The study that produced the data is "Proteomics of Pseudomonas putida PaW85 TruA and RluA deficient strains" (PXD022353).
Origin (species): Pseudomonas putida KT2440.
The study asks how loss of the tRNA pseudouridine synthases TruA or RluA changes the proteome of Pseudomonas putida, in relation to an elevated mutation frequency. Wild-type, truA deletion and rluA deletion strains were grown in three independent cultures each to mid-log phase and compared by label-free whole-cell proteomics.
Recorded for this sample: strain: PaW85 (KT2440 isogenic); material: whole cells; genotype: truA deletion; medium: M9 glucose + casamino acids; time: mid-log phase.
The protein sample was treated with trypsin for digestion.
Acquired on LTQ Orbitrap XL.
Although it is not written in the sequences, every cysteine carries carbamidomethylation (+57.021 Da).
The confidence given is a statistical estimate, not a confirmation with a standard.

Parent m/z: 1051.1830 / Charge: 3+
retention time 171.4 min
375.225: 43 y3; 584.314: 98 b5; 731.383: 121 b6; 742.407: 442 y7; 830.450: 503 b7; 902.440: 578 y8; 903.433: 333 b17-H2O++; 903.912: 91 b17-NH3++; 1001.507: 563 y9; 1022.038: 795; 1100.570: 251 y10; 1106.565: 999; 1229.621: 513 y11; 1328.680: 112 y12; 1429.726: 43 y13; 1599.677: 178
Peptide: NRVDVFVGTGSFADEQTVEVVCPNGVVEK - 90%
Molecular formula: C136H215N37O47S
Calculated mass: 3150.5292 Da
Precursor error: -0.6 ppm
Protein match: Soluble pyridine nucleotide transhydrogenase (sthA, Q88KY8)
Residues: 107-135
Neutral mass: 3150.527 Da
Residues whose order the peaks leave open: N1-V5, G8-Q16, P23-V26, V27-K29